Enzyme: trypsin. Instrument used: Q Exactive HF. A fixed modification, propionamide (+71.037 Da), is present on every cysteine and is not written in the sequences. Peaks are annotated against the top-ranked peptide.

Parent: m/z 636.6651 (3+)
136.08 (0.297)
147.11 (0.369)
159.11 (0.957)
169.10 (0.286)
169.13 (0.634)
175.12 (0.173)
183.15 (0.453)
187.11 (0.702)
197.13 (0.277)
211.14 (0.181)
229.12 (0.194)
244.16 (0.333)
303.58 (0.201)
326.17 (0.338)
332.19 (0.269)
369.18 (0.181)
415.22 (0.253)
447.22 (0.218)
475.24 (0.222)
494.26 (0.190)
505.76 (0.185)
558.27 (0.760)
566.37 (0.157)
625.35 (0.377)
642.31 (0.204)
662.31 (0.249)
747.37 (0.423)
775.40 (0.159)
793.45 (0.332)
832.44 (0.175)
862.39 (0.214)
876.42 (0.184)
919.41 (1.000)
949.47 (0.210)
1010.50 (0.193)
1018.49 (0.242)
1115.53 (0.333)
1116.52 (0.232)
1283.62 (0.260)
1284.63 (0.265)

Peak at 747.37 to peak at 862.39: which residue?
With a residue mass of 115.03, aspartate (D) matches the gap of 115.02.

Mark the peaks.
y(1) +K 147.11
y(4) +GGA 332.19
y(5) +D 447.22
y(8) +SNV 747.37
y(9) +D 862.39
y(10) +G 919.41
y(11) +V 1018.49
y(12) +P 1115.53
y(12) 2+ 558.27
y(14) +PA 1283.62
y(14) 2+ 642.31
b(2) +SV 187.11
b(4) +ID 415.22
b(6) +PI 625.35
b(8) +PA 793.45
b(2)-H2O 169.10
b(5)-H2O 494.26
a(2) 159.11
internal PV-CO 169.13
internal PI-CO 183.15
internal PV 197.13
internal PI 211.14
internal ID 229.12
internal IDP 326.17
internal PVGD 369.18
y(14) iso1 1284.63

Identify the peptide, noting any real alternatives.
SVIDPIPAPVGDSNVDGGAK
Reliability: 90%

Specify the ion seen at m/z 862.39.
At m/z 862.39: y(9), corresponding to the last 9 residues (DSNVDGGAK), charge 1+.

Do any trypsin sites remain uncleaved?
No.